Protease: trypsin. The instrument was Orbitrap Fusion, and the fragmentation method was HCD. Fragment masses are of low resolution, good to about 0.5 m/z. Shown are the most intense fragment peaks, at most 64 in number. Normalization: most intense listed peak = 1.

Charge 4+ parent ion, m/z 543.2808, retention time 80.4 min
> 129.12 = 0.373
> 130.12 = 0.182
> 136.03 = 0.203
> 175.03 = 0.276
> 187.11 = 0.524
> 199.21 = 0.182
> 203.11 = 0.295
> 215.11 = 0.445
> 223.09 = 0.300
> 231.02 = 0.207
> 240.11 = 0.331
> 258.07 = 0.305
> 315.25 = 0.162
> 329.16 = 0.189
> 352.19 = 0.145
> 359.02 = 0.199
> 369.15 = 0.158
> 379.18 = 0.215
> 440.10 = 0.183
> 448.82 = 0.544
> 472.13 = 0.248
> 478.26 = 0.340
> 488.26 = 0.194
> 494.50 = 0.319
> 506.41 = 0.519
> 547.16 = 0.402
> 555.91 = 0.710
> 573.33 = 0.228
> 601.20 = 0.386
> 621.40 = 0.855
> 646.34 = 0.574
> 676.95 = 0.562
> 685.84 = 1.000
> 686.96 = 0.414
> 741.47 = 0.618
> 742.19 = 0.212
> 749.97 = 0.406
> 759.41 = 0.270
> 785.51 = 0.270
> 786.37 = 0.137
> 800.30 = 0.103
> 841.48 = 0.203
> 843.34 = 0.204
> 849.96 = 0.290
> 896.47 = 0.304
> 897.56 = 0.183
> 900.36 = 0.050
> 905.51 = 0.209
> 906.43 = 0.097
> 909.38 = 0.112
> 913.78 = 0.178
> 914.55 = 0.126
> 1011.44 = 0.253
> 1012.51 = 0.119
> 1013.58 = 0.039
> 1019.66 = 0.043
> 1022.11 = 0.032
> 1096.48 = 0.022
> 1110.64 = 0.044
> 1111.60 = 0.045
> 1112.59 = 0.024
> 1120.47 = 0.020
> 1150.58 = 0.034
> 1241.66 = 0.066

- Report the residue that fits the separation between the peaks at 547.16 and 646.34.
  Difference 99.18, in line with valine (V) (residue mass 99.07).

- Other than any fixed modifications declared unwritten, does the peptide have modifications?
  Negative.

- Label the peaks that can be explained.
  175.03 y1 +R, 547.16 y4 +MKL, 646.34 y5 +V, 759.41 y6 +L, 896.47 y7 +H, 448.82 y7++, 1011.44 y8 +D, 506.41 y8++, 1110.64 y9 +V, 555.91 y9++, 1241.66 y10 +M, 621.40 y10++, 685.84 y11++ +E, 749.97 y12++ +Q, 785.51 y13++ +A, 849.96 y14++ +E, 913.78 y15++ +Q, 215.11 b2 +IT, 472.13 b4 +EQ, 601.20 b5 +E, 800.30 b7 +AQ, 187.11 a2, 897.56 y7 13C, 1012.51 y8 13C

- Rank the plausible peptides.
  ITEQEAQEMVDHLVMKLR (0.99)

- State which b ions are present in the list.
  b2, b4, b5 and b7.

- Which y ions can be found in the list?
  y1, y4, y5, y6, y7, y8, y9, y10, y11, y12, y13, y14 and y15.